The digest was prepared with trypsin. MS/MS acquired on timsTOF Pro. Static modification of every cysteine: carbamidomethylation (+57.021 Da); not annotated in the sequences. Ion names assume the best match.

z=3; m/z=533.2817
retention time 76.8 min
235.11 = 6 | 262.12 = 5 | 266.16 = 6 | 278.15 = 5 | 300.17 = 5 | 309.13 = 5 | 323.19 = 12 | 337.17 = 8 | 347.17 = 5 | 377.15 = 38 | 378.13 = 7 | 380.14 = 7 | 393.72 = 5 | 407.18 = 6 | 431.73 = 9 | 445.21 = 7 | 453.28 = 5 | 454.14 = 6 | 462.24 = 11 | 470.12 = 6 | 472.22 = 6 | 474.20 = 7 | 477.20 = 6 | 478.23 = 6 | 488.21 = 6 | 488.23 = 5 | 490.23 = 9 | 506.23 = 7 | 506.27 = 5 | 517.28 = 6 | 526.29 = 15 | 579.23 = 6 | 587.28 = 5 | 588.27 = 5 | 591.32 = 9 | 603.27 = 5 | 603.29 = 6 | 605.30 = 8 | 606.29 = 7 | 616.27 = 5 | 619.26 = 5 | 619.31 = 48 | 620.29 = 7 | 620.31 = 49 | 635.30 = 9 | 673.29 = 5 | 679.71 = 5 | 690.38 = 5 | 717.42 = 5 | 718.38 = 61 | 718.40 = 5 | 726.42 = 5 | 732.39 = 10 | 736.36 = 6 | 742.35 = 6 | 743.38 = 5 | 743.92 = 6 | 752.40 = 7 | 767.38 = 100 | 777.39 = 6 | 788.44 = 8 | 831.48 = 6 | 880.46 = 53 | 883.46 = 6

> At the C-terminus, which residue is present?
Lysine [K].

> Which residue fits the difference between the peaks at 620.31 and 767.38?
The spacing comes out at 147.07. That corresponds to phenylalanine (F), residue mass 147.07.

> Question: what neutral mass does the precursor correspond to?
1596.823 Da [(m/z − 1.00728) × 3].

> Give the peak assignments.
278.15 (y_2); 506.27 (y_4); 620.31 (y_5); 767.38 (y_6); 880.46 (y_7); 619.31 (b_5); 718.38 (b_6); 831.48 (b_7); 603.29 (y_5-NH3); 431.73 (y_7-H2O²⁺); 591.32 (a_5); 262.12 (int(FN)); 377.15 (int(FND)); 378.13 (int(DDF)); 474.20 (int(NDLM)); 477.20 (int(DDFV)); 490.23 (int(LFND)); 506.23 (int(KDDF))

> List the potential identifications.
IKDDFVLFNDLMK [almost certain]

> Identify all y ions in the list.
y2, y4, y5, y6 and y7.